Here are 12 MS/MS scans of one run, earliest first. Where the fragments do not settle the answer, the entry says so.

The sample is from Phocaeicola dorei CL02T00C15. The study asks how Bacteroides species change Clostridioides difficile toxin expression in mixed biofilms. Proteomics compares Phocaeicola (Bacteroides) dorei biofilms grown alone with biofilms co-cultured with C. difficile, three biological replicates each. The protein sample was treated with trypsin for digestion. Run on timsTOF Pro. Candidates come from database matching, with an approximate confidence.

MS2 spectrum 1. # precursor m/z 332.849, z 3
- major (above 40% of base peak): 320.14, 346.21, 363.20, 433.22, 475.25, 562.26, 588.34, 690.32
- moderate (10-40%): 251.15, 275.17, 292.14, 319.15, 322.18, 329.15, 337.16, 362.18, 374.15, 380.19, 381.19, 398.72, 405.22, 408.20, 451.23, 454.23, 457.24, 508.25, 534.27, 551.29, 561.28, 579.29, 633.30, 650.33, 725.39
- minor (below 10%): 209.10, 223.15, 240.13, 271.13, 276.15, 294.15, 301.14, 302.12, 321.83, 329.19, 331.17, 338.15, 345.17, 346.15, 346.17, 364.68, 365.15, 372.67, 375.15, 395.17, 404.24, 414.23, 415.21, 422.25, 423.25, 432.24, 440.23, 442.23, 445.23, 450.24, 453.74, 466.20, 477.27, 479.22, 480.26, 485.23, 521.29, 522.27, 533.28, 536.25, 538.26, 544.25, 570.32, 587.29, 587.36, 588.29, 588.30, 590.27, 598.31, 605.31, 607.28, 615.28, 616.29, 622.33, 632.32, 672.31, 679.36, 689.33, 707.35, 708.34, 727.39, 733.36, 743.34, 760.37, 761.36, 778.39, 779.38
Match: no confident match
Part of the spectrum fits: AQAHIEAGAK/3 at m/z 332.51, with 275.17 y3, 346.21 y4, 408.20 b4, 475.25 y5, 588.34 y6, 650.33 b6, 725.39 y7

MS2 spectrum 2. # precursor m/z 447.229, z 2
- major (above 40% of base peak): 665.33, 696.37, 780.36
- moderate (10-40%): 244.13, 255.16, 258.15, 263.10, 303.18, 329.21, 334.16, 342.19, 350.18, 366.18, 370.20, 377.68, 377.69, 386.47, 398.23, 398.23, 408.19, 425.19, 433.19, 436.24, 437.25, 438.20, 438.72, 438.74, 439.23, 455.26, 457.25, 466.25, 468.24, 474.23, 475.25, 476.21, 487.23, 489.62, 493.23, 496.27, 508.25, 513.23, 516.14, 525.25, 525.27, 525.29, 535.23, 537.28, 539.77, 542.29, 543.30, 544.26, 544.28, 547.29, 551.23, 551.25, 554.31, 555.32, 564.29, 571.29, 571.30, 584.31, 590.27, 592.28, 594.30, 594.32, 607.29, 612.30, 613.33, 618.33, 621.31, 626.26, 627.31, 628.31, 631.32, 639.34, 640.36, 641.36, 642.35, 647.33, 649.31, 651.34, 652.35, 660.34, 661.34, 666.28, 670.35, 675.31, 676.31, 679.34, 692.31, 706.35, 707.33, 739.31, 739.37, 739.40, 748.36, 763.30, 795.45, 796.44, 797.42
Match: IDQAQYR
Confidence: likely
Also possible: none
What each peak is: 780.36 y6, 665.33 y5, 537.28 y4, 438.72 precursor-NH3 2+, 466.25 y3

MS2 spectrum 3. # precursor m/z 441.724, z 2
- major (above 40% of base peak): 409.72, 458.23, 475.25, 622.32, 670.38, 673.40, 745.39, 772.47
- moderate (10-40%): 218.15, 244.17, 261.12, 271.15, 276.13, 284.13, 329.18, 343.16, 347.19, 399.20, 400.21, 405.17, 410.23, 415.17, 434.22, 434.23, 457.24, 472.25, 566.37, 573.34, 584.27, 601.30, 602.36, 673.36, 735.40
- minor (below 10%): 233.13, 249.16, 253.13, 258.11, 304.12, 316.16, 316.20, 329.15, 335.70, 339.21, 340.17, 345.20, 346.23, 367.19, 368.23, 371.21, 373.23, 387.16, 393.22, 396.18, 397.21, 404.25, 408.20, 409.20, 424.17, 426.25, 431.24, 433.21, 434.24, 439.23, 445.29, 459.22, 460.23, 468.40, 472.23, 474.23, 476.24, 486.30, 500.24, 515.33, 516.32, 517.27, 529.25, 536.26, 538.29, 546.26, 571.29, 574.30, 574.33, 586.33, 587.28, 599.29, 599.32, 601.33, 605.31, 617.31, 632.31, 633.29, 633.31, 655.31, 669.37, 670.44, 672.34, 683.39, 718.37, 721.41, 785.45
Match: M(ox)LFQEAK
Confidence: confident
Also possible: none
What each peak is: 622.32 y5, 475.25 y4, 458.23 y4-NH3, 409.72 precursor-CH4SO 2+, 735.40 y6, 329.18 y3-H2O, 347.19 y3, 405.17 int FQE, 457.24 y4-H2O, 601.30 b5-CH4SO, 472.25 b4-CH4SO, 261.12 b2, 218.15 y2, 672.34 b6-CH4SO, 329.15 int QEA, 718.37 y6-NH3, 408.20 b3, 233.13 a2, 536.26 b4, 433.21 precursor-NH3 2+, 387.16 int FQE-H2O

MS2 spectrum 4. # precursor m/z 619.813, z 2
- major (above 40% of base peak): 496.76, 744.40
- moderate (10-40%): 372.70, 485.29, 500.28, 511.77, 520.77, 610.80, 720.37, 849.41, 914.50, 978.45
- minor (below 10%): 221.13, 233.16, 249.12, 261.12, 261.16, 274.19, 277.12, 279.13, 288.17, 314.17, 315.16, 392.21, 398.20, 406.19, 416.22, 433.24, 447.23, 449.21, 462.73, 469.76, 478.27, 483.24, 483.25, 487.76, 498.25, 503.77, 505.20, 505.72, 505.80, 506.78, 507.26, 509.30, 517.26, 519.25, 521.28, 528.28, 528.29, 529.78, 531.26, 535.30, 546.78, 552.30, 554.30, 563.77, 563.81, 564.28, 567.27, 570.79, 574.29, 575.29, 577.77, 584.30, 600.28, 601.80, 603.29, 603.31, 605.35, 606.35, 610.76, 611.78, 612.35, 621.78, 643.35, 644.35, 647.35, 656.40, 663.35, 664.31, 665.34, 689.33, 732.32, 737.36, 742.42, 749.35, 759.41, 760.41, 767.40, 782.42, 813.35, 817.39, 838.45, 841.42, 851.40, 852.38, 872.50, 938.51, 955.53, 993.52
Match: LFEEGVMSAQK
Confidence: likely
Also possible: none
What each peak is: 978.45 y9, 849.41 y8, 610.80 precursor-H2O 2+, 720.37 y7, 564.28 y5, 433.24 y4, 261.16 b2, 233.16 a2, 663.35 y6, 416.22 y4-NH3, 519.25 b4

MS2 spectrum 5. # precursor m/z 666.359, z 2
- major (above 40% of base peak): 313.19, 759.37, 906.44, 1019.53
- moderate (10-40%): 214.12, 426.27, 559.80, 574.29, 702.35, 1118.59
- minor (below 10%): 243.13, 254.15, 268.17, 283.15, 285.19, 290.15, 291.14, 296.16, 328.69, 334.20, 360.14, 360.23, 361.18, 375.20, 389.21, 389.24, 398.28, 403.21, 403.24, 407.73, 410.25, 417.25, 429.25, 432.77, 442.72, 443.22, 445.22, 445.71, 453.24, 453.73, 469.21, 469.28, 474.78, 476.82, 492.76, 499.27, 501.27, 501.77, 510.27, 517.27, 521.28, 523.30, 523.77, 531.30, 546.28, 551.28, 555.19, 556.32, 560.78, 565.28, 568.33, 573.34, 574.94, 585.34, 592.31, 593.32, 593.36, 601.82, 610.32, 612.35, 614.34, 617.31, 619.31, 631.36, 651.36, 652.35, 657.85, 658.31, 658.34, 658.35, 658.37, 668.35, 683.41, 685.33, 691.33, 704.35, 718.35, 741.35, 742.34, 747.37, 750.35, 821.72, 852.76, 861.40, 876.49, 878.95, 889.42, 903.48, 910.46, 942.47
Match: unknown

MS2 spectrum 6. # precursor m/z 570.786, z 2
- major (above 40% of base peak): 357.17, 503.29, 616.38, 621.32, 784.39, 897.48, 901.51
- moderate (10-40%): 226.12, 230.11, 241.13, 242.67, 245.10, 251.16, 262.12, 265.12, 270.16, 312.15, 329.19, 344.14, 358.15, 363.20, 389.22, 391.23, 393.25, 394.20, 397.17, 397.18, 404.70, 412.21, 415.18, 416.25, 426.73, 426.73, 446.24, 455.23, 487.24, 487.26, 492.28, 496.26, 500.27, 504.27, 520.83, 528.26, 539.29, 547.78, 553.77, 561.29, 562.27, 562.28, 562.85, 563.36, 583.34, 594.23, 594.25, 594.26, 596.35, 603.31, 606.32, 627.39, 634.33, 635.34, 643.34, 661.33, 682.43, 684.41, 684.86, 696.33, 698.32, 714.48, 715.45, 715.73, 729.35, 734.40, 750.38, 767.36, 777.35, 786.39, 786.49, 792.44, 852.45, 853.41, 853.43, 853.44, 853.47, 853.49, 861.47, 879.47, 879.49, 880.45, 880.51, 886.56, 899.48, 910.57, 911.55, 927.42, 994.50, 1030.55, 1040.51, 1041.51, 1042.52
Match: DQLYETMLK
Confidence: likely
Also possible: none
What each peak is: 897.48 y7, 784.39 y6, 621.32 y5, 357.17 b3, 562.27 precursor-NH3 2+, 880.45 y7-NH3, 603.31 y5-H2O, 767.36 y6-NH3, 492.28 y4, 879.47 y7-H2O, 391.23 y3

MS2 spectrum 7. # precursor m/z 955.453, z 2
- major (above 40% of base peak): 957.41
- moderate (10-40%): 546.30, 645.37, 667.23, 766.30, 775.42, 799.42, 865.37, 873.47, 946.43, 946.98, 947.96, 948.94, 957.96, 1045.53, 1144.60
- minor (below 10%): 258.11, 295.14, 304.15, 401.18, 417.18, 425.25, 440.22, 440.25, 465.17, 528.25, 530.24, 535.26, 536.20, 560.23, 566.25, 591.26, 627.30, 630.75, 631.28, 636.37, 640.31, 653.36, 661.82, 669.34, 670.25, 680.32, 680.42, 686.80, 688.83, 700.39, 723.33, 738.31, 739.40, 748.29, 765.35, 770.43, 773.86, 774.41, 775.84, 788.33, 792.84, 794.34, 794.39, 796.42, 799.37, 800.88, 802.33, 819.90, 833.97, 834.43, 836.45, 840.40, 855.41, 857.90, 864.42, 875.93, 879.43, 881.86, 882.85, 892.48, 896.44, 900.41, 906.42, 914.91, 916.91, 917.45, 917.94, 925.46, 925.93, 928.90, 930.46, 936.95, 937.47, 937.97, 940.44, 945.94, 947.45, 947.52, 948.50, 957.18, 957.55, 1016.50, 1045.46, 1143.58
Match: none found

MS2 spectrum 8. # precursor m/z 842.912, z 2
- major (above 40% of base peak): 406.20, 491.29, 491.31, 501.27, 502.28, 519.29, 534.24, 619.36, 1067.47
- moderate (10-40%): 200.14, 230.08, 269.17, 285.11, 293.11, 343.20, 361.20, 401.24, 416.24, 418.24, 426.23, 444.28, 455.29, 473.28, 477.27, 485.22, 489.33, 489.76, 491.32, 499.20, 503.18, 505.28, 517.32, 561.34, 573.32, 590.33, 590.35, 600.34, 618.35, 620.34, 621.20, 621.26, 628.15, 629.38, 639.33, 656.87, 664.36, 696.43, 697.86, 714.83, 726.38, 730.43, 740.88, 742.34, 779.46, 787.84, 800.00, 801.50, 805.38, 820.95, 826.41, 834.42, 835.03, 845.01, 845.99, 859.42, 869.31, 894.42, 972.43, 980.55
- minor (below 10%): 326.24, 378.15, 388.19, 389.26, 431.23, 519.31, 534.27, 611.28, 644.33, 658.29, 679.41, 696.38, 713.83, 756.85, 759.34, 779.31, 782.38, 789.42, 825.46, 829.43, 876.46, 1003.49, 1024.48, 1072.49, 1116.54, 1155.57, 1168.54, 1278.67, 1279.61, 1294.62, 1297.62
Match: EYILVPEM(ox)TVTMDK
Confidence: possible
Also possible: EYILVPEMTVTM(ox)DK (possible)
What each peak is (best match): 1067.47 y9, 519.29 b4, 534.24 y9 2+, 406.20 b3, 501.27 b4-H2O, 618.35 b5, 293.11 b2, 590.35 a5, 600.34 b5-H2O, 388.19 b3-H2O, 1279.61 y11, 326.24 int ILV

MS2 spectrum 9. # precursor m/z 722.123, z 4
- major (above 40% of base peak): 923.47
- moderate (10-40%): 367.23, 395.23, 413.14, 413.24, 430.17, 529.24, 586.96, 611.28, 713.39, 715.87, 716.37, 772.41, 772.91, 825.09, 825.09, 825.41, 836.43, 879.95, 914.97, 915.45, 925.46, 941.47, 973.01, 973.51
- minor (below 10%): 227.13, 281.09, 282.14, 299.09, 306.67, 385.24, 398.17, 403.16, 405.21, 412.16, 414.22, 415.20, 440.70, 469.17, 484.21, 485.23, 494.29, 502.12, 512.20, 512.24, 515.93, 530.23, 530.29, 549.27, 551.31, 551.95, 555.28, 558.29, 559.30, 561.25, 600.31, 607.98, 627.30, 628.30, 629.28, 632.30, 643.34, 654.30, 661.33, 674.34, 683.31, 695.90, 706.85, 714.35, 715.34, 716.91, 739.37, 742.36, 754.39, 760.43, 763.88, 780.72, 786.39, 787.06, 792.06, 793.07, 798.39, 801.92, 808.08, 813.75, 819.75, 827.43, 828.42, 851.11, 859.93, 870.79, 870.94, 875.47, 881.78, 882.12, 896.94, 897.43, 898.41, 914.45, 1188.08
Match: no peptide assigned

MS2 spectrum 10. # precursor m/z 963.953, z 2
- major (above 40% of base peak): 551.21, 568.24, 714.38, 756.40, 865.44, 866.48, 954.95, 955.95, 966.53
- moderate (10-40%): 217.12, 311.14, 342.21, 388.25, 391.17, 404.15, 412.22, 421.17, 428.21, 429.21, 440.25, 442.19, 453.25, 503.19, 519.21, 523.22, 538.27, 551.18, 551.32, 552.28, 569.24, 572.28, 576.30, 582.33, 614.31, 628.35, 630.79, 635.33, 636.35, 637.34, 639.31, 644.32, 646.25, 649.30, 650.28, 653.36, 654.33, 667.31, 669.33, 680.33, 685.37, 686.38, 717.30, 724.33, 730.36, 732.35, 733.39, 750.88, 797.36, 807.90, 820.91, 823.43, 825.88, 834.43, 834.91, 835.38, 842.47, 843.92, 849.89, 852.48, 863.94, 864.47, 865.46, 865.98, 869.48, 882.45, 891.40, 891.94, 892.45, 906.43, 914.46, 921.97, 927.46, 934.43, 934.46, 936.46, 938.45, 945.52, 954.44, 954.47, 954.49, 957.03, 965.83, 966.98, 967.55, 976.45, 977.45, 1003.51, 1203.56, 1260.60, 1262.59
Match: QEYFVGNIM(ox)DYYIQK
Confidence: confident
Also possible: none
What each peak is: 954.95 precursor-H2O 2+, 551.21 b4-NH3, 568.24 b4, 714.38 y5, 667.31 b5, 421.17 b3, 639.31 a5, 650.28 b5-NH3, 388.25 y3, 551.32 y4, 1260.60 y10, 724.33 b6, 649.30 b5-H2O, 934.43 b8-NH3, 680.33 y11 2+, 1203.56 y9, 891.40 y14-NH3 2+, 976.45 y7, 977.45 y7 isotope, 404.15 b3-NH3, 630.79 y10 2+

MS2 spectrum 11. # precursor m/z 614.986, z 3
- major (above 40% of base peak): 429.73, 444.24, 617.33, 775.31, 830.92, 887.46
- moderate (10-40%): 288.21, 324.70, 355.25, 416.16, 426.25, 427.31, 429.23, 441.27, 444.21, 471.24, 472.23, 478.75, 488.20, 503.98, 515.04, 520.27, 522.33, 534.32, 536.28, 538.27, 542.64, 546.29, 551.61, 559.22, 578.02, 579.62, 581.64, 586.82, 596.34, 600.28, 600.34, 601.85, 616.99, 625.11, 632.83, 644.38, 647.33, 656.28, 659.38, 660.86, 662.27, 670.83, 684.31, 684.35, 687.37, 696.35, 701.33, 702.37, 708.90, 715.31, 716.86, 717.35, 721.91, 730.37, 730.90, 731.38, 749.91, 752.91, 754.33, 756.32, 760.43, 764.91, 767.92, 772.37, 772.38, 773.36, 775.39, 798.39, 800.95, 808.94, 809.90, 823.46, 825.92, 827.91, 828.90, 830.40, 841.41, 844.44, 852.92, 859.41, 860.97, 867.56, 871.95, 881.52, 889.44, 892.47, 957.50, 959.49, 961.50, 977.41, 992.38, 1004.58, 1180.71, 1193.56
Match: AIAYHDTIAPMLEEIR
Confidence: unlikely
Also possible: none
What each peak is: 444.24 y7 2+, 887.46 y7, 772.37 b7, 586.82 y10 2+, 288.21 y2, 659.38 y5, 478.75 b9 2+, 825.92 b15-H2O 2+, 471.24 y8-NH3 2+, 546.29 y4

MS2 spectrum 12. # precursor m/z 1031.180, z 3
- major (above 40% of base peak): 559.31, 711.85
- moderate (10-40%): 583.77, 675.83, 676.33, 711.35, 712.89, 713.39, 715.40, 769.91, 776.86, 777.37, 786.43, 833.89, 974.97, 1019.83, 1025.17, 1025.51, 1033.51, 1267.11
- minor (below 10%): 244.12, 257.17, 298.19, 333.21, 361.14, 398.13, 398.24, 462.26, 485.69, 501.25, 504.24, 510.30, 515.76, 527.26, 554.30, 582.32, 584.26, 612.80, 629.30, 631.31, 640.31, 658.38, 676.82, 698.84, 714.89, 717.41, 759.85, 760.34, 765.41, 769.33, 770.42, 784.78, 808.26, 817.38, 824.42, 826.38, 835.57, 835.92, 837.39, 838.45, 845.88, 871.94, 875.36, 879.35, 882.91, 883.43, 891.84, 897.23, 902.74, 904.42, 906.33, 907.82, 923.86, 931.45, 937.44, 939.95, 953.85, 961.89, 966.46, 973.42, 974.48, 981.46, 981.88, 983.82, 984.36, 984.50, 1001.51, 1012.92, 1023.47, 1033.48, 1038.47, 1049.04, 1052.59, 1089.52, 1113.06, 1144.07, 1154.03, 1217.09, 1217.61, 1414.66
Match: no reliable match
Part of the spectrum fits: EAEAAAHGVAMQIAAMNPIAIDEAGVPESVK/3 at m/z 1030.85, with 559.31 y5, 658.38 y6, 715.40 y7, 786.43 y8, 1038.47 b11